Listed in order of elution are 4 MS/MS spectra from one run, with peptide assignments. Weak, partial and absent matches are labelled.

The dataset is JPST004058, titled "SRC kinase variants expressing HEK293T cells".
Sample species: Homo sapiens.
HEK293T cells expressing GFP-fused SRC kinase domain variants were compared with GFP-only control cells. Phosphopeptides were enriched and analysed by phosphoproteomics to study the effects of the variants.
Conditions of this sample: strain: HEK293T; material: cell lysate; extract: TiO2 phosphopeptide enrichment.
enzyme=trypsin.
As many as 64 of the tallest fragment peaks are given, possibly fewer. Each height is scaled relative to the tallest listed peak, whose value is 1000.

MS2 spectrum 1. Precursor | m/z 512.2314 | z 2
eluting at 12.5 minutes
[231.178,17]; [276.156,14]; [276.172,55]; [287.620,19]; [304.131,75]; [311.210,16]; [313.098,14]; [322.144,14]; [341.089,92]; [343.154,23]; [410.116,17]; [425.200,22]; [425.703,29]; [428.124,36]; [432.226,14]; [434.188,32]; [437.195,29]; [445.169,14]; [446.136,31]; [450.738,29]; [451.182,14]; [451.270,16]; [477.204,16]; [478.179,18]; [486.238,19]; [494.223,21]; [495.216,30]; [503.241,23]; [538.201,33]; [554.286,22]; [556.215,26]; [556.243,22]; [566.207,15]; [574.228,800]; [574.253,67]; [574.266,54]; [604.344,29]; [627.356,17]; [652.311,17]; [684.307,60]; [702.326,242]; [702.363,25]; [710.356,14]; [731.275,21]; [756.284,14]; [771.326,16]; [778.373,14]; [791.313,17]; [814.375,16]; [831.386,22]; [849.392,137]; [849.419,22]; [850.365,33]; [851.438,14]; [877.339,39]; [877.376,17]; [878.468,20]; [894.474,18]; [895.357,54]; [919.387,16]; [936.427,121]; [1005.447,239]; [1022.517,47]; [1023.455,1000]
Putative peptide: SSFKPY[Phospho]SK - high
Mods: phosphorylation on Y6 | Precursor error: +0.8 ppm
Labelled peaks:
- y4(2+), 287.62
- b3-H2O, 304.13
- b3, 322.14
- y5-NH3(2+), 343.15
- int PY[Phospho]S-H2O, 410.12
- y6(2+), 425.20
- int PY[Phospho]S, 428.12
- b4-H2O, 432.23
- y4-H2O, 556.22
- y4, 574.23
- y5-H2O, 684.31
- y5, 702.33
- y6-H2O, 831.39
- y6, 849.39
- b7, 877.34
- y7-NH3, 919.39
- y7, 936.43
- precursor, 1023.46

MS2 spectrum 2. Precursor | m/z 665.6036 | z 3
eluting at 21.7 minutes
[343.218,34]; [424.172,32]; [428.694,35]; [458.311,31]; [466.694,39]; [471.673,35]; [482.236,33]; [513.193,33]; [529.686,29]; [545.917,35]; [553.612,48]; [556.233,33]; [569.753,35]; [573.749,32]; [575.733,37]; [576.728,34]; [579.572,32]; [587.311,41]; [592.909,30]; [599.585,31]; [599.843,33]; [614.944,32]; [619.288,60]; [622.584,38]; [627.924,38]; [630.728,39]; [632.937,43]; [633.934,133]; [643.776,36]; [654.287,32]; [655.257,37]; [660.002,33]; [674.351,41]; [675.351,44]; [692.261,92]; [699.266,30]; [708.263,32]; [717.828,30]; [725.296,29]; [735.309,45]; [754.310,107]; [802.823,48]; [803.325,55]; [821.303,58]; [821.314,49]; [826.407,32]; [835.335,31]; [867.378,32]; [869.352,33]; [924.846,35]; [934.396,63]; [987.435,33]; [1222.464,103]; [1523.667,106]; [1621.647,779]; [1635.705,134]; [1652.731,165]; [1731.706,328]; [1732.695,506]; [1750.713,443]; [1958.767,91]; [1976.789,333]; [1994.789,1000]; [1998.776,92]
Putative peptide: EAEHLY[Phospho]HTLESSY[Phospho]QK - medium; else EAEHLY[Phospho]HTLES[Phospho]SYQK - very low; else EAEHLY[Phospho]HTLESS[Phospho]YQK - very low
Localization is not certain.
From protein: CLIP-associating protein 1 (CLASP1, Q7Z460) | Protein's organism: Homo sapiens
Labelled peaks (first sequence):
- b7-H2O(2+), 471.67
- y14(3+), 622.58
- precursor-H3PO4(3+), 632.94
- y5, 692.26
- y10-H2O(2+), 699.27
- y10(2+), 708.26
- y6, 821.30
- b14(2+), 924.85
- y7, 934.40
- precursor, 1994.79

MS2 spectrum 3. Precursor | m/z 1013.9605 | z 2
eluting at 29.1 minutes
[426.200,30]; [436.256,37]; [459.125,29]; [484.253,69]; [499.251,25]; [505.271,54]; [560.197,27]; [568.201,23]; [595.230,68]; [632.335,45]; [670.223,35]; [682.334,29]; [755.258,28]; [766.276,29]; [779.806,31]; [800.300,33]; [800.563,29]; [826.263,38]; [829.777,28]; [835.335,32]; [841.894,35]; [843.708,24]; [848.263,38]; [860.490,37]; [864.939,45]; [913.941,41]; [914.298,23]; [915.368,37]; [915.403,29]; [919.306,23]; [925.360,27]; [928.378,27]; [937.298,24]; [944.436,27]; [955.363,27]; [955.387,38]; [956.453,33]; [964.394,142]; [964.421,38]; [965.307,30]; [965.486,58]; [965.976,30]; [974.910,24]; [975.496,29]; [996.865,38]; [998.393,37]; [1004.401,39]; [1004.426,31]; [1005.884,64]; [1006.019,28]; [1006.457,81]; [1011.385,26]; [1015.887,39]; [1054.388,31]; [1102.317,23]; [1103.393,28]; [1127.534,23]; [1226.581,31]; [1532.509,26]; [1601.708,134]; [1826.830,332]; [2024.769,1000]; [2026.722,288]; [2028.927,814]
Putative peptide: AEPQPLS[Phospho]PASSSYSVSSPR - low
Labelled peaks:
- b4, 426.20
- y6, 632.34
- y17-H3PO4(2+), 864.94
- y11, 1127.53
- y15, 1601.71
- y17, 1826.83

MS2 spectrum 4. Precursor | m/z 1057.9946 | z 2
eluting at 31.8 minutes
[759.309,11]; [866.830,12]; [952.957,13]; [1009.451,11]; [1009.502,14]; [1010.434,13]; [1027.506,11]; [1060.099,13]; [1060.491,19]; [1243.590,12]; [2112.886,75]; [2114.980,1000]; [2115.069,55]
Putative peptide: TFLRPSPEDEAIY[Phospho]GPNTK - low; else TFLRPSPEDEAIYGPNT[Phospho]K - very low
Localization is not certain.
Labelled peaks (first sequence):
- y6, 759.31
- b11, 1243.59
- precursor, 2114.98